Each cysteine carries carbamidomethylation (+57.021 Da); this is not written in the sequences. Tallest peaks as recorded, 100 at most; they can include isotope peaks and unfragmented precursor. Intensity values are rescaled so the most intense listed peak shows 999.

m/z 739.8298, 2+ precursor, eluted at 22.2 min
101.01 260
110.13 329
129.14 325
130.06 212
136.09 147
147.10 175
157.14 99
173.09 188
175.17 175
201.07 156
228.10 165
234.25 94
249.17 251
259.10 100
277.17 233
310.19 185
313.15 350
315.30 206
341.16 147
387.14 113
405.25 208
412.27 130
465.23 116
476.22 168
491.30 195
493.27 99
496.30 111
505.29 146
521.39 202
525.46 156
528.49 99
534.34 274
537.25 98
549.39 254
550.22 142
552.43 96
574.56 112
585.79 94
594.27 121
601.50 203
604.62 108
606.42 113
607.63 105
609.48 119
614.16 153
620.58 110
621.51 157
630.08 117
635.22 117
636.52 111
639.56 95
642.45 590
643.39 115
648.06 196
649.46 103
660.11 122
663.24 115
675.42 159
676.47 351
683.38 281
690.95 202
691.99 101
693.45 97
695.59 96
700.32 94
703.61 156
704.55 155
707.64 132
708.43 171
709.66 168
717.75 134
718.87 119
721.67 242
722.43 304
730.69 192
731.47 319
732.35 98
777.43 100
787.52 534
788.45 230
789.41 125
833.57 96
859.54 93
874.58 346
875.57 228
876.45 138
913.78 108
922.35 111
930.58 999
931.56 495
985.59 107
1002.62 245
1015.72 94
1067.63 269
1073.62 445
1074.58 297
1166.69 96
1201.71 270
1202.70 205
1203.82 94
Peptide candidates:
1. M[Oxidation]EQAQSPNASWGR as its M+1 isotope (confidence 0.90)
2. EDPHQHSTAAEEK (confidence 0.05)
Calculated mass: 1476.6416 Da
Neutral mass: 1477.645 Da (M+1 peak)
Residues whose order the peaks leave open: M1-E2, P7-A9, S10-G12
Peak identities for the leading candidate:
- y1, 175.17
- a2, 249.17
- b2-H2O, 259.10
- b2, 277.17
- b3, 405.25
- b4, 476.22
- y4, 505.29
- y11 2+, 601.50
- precursor-H2O 2+, 730.69
- y7, 787.52
- y8, 874.58
- y8 iso1, 875.57
- y9-NH3, 985.59
- y9, 1002.62
- y10, 1073.62
- y10 iso1, 1074.58
- y11, 1201.71
- y11 iso1, 1202.70

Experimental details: Digest: trypsin. What were the spectra measured on? Orbitrap Eclipse. The fragment scans are low resolution (about ±0.5 m/z).